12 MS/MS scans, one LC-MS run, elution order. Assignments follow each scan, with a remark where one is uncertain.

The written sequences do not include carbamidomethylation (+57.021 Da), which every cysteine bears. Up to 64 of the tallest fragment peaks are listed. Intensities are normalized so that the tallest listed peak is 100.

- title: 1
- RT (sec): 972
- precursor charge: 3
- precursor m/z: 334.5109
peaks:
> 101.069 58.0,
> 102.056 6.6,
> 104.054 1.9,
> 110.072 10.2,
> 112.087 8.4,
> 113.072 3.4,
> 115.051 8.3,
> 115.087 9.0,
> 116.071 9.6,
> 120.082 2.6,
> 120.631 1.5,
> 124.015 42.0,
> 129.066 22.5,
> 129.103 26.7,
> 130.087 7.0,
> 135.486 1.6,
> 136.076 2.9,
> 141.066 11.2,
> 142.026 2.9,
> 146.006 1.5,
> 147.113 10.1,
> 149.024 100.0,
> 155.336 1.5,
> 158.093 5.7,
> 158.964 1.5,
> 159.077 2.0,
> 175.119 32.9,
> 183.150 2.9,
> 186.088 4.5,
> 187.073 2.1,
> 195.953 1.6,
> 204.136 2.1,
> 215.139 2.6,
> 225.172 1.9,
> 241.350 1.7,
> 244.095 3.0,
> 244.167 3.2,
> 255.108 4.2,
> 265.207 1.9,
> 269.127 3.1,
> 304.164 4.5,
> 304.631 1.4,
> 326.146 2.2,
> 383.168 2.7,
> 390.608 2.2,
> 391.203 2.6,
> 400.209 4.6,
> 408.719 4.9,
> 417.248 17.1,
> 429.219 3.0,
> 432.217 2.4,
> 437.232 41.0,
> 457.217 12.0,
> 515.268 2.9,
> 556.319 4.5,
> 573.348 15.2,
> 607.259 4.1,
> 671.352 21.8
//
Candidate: GAGGADRIER, 0.90
Identified fragments: 175.119 [y1], 304.164 [y2], 417.248 [y3], 573.348 [y4], 408.719 [y7^2], 437.232 [y8^2], 129.066 [b2], 186.088 [b3], 556.319 [y4-NH3], 671.352 [y5-NH3], 400.209 [y7-NH3^2], 101.069 [a2], 158.093 [a3], 115.051 [int GG], 159.077 [int AD-CO], 187.073 [int AD], 244.095 [int GAD], 102.056 [E immonium], 112.087 [R-NH3 immonium]

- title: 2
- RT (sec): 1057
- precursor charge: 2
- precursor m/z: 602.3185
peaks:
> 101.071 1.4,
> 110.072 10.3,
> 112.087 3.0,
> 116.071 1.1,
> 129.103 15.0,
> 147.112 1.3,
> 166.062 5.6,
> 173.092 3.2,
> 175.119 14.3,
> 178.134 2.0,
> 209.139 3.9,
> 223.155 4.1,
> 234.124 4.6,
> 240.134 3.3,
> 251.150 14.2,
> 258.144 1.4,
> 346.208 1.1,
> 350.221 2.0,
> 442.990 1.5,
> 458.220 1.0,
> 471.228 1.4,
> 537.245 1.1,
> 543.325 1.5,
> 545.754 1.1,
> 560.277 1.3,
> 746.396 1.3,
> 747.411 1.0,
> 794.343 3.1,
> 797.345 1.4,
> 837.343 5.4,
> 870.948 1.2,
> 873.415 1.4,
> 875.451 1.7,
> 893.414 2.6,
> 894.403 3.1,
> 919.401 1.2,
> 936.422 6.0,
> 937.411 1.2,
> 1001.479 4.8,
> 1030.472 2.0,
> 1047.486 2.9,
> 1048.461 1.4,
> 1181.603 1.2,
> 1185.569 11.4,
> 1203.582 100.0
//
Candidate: AEKEADLTAQK, 0.60
Identified fragments: 147.112 [y1], 346.208 [y3], 746.396 [y7], 875.451 [y8], 458.220 [b4], 129.103 [y1-H2O], 258.144 [y2-NH3], 173.092 [a2], 101.071 [Q immonium]

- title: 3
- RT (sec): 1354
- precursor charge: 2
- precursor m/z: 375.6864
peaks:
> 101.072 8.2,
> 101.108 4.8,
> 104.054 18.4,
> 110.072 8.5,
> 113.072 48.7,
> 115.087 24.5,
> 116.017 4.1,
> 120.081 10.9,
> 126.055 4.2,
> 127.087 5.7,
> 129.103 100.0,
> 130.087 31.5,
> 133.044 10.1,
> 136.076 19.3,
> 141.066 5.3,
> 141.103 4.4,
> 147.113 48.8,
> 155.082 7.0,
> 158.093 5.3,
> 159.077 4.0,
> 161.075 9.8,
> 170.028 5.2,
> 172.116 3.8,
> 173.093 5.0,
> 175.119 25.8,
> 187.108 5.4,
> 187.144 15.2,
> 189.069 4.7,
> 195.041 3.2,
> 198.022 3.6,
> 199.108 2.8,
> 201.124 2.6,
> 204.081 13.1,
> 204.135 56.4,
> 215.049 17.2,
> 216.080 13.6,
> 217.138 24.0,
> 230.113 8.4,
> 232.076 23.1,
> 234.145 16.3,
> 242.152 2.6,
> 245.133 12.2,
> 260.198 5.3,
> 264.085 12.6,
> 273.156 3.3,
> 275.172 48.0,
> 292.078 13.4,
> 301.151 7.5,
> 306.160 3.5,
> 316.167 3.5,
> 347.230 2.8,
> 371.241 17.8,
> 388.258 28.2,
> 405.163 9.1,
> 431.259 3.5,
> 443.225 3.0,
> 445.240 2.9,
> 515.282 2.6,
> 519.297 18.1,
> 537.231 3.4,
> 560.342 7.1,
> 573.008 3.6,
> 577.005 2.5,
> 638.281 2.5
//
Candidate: ACMLAGK, 0.90
Identified fragments: 147.113 [y1], 204.135 [y2], 275.172 [y3], 388.258 [y4], 519.297 [y5], 232.076 [b2], 129.103 [y1-H2O], 130.087 [y1-NH3], 187.108 [y2-NH3], 204.081 [a2], 242.152 [int LAG], 316.167 [int MLA], 405.163 [int CML], 101.108 [K immonium], 104.054 [M immonium], 133.044 [C(cam) immonium]

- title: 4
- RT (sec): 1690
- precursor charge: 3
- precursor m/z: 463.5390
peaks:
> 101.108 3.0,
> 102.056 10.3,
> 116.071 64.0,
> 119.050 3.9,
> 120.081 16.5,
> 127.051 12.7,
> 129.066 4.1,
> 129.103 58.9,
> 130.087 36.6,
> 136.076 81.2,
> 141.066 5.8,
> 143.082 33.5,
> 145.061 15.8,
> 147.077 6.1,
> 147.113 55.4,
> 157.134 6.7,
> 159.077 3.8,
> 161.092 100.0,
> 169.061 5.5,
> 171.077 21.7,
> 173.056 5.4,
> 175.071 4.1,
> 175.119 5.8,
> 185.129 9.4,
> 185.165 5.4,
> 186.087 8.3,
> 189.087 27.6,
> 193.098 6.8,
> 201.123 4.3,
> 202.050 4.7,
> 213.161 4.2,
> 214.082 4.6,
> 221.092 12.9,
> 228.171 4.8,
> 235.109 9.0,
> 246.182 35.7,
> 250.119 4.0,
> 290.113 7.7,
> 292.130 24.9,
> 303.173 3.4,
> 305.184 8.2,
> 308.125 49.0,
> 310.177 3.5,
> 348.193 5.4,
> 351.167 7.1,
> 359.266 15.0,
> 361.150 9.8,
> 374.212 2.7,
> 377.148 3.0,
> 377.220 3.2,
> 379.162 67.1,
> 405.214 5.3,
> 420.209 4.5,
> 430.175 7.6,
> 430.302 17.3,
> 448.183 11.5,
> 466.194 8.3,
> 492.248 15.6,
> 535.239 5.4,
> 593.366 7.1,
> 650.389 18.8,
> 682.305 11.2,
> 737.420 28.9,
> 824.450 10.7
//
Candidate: DGENYKFDDGTK, 0.90
Identified fragments: 147.113 [y1], 305.184 [y3], 420.209 [y4], 535.239 [y5], 682.305 [y6], 173.056 [b2], 129.103 [y1-H2O], 130.087 [y1-NH3], 116.071 [y2-NH3^2], 145.061 [a2], 101.108 [K immonium], 102.056 [E immonium], 120.081 [F immonium], 136.076 [Y immonium]
Likely co-fragmented peptide: TSSGYAIVK, 2+, precursor 463.25. Ions: 189.087 [b2], 246.182 [y2], 359.266 [y3], 430.302 [y4], 593.366 [y5], 650.389 [y6], 737.420 [y7], 824.450 [y8]

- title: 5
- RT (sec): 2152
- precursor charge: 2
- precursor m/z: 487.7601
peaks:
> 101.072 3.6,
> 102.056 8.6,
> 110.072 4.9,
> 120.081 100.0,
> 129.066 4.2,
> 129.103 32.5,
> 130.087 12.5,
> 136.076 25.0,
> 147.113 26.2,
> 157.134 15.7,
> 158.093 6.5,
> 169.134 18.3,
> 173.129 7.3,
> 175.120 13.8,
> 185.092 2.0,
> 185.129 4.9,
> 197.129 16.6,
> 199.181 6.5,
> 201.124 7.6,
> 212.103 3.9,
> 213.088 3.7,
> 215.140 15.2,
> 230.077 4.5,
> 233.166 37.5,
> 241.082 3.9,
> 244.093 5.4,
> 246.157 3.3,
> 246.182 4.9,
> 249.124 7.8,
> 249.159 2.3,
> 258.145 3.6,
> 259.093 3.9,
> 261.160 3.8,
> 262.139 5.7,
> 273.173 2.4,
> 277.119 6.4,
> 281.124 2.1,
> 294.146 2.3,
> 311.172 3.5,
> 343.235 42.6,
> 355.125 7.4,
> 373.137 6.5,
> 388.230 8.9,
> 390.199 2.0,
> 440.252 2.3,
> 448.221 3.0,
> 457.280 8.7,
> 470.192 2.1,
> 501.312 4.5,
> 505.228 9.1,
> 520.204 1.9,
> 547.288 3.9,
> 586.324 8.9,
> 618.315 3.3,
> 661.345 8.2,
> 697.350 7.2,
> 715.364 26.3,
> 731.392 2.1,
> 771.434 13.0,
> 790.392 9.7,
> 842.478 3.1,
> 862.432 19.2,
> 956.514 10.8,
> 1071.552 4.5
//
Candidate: no confident match

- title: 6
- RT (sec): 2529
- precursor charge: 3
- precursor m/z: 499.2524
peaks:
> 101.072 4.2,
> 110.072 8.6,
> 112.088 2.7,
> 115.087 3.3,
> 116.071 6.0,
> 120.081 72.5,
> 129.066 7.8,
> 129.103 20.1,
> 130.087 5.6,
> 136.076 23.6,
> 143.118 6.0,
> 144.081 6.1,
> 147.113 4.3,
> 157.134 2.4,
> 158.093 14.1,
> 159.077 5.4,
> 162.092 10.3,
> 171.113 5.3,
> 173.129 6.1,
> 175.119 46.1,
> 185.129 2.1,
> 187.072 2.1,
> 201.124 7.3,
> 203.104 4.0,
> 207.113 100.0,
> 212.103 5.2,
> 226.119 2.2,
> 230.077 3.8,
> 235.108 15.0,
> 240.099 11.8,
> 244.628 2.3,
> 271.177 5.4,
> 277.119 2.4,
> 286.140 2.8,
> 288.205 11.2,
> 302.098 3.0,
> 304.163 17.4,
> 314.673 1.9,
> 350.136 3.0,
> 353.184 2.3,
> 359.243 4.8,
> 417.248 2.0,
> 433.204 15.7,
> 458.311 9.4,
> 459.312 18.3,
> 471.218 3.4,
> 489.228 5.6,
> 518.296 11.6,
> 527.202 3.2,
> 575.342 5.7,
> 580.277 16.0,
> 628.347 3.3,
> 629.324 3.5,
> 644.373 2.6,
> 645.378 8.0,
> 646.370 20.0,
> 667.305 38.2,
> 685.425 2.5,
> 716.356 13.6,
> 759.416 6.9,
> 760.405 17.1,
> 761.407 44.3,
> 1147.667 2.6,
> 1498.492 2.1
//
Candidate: KSADSLGGLSFEER, 0.98
Identified fragments: 175.119 [y1], 304.163 [y2], 433.204 [y3], 580.277 [y4], 667.305 [y5], 489.228 [b5], 716.356 [b8], 158.093 [y1-NH3], 471.218 [b5-H2O], 112.088 [R-NH3 immonium], 120.081 [F immonium]

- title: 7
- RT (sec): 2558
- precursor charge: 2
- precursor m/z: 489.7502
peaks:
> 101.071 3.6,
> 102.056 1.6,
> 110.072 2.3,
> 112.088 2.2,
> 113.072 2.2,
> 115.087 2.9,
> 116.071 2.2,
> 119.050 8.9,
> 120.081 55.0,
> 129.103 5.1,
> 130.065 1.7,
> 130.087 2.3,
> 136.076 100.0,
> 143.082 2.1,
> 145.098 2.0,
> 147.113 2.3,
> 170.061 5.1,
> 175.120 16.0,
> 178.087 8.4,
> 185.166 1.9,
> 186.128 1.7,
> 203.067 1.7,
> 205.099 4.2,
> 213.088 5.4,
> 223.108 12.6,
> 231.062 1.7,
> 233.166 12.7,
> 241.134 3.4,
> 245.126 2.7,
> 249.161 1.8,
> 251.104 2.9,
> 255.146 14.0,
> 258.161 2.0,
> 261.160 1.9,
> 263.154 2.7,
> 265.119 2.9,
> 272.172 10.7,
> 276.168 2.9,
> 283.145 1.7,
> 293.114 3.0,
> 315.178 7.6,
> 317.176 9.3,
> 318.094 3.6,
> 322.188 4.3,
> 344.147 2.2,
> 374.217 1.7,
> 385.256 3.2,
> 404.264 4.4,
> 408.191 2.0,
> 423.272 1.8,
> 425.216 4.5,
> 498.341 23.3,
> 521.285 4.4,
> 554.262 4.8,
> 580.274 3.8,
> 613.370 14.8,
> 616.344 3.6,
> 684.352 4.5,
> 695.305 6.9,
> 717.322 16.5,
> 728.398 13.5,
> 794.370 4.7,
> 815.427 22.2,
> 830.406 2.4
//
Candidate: YSLPEQGGK, 0.35
Identified fragments: 147.113 [y1], 261.160 [y3], 728.398 [y7], 815.427 [y8], 251.104 [b2], 129.103 [y1-H2O], 130.087 [y1-NH3], 223.108 [a2], 101.071 [Q immonium], 102.056 [E immonium], 136.076 [Y immonium]

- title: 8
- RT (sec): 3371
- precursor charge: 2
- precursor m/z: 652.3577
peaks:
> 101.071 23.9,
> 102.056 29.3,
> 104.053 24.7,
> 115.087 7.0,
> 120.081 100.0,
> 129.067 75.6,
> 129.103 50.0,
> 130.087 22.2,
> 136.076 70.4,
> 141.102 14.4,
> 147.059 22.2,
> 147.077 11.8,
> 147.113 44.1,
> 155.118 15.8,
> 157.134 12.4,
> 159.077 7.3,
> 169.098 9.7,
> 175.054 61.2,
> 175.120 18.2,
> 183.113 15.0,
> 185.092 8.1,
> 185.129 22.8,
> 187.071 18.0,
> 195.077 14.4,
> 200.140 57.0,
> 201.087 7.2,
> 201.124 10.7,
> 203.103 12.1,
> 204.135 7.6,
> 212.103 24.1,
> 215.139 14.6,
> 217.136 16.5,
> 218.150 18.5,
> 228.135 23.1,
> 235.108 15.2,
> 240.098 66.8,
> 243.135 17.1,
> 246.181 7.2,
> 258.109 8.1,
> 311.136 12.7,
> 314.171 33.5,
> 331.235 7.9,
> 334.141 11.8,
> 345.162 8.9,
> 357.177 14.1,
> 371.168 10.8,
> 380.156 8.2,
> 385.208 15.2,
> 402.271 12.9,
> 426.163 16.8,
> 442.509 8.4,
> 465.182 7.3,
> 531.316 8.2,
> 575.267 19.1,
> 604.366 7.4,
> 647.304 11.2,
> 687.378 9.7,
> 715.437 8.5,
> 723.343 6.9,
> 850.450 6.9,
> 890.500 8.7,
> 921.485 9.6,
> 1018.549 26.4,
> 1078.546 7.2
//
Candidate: GEIFGIGGLAGQGK, 0.30
Identified fragments: 147.113 [y1], 204.135 [y2], 687.378 [y8], 187.071 [b2], 129.103 [y1-H2O], 130.087 [y1-NH3], 159.077 [a2], 101.071 [Q immonium], 102.056 [E immonium], 120.081 [F immonium]

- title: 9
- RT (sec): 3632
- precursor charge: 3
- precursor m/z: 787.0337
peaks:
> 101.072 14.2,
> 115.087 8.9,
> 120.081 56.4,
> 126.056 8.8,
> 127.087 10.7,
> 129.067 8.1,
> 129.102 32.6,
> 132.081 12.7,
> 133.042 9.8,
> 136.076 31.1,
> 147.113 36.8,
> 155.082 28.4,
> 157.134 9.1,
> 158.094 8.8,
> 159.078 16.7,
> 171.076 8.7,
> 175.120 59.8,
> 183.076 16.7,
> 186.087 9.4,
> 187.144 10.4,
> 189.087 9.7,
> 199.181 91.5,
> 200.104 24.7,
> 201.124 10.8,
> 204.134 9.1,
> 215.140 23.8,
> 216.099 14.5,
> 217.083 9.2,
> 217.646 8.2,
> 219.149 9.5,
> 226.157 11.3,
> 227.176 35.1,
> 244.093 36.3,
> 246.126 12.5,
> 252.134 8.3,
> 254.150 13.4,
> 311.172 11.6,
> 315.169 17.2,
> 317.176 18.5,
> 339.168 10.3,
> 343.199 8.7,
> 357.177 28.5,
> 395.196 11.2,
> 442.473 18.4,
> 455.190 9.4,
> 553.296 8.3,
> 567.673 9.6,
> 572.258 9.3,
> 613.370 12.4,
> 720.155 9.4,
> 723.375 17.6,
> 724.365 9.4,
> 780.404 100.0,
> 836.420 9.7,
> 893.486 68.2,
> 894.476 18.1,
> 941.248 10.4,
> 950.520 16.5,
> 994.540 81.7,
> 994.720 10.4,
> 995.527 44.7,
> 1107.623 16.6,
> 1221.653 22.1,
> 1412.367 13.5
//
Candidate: unassigned

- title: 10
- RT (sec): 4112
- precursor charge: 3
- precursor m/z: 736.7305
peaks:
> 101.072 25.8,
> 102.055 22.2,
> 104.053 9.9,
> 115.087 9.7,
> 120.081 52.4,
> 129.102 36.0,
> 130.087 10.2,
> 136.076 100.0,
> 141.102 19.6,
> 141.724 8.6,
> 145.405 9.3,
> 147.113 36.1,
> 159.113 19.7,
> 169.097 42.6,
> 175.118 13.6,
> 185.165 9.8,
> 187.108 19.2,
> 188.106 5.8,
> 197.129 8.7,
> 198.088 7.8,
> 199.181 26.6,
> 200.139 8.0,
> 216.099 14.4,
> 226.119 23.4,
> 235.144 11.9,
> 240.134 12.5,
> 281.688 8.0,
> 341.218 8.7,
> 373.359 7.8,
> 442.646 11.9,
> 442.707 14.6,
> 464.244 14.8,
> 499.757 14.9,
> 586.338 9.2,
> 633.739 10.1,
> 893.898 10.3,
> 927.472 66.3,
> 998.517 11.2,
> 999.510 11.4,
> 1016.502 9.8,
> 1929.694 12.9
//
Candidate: unassigned

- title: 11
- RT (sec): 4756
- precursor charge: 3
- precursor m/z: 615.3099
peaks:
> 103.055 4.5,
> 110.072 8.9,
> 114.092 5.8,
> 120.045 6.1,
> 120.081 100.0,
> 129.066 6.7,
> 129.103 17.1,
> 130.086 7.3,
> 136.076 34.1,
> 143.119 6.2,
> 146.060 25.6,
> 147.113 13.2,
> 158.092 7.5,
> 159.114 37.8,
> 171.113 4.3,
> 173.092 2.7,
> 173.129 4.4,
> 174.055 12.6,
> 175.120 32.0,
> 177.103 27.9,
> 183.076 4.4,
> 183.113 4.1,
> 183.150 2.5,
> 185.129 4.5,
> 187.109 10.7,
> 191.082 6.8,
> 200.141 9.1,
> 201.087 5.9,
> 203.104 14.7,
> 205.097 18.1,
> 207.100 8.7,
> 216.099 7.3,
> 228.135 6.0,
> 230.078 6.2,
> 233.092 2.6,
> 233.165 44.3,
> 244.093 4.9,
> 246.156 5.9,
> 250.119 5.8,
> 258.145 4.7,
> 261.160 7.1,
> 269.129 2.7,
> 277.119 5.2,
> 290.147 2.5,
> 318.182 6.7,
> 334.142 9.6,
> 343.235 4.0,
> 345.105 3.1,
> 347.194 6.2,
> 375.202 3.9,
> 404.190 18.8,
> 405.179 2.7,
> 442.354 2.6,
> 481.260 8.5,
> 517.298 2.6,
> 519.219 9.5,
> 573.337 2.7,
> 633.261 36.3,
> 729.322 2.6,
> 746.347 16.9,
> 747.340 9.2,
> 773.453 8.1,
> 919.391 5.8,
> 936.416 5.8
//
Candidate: SVMSGMEHQAIGVAVAEK, 0.65
Identified fragments: 147.113 [y1], 347.194 [y3], 517.298 [y5], 187.109 [b2], 405.179 [b4], 129.103 [y1-H2O], 130.086 [y1-NH3], 258.145 [y2-H2O], 159.114 [a2], 110.072 [H immonium]

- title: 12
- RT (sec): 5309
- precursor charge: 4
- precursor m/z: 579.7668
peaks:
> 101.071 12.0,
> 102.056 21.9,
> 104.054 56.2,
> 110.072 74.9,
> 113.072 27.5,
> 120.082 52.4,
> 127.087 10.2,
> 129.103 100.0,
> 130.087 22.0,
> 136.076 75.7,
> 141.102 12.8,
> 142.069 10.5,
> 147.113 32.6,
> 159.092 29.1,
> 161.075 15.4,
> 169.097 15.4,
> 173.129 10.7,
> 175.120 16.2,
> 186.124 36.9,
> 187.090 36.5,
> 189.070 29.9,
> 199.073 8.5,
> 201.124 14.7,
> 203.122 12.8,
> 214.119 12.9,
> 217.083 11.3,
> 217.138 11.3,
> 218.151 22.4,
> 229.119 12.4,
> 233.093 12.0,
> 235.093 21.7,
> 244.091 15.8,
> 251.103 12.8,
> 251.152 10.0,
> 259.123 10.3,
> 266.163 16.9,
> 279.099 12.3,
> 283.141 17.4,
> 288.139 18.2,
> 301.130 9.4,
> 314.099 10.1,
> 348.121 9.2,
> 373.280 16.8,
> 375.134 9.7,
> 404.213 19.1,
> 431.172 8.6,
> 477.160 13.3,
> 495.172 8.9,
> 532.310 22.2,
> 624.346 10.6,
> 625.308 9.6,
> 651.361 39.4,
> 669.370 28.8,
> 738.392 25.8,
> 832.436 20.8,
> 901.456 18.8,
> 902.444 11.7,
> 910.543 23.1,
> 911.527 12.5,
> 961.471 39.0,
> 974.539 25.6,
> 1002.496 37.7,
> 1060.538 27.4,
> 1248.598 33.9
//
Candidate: unknown

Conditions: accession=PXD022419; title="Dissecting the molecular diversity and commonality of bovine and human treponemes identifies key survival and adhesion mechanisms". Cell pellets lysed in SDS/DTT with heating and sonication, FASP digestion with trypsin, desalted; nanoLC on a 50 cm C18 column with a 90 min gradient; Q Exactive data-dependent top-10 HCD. Sample conditions: organism: Treponema sp. T19; material: cell pellet. The protease here was trypsin. Instrument used: Q Exactive.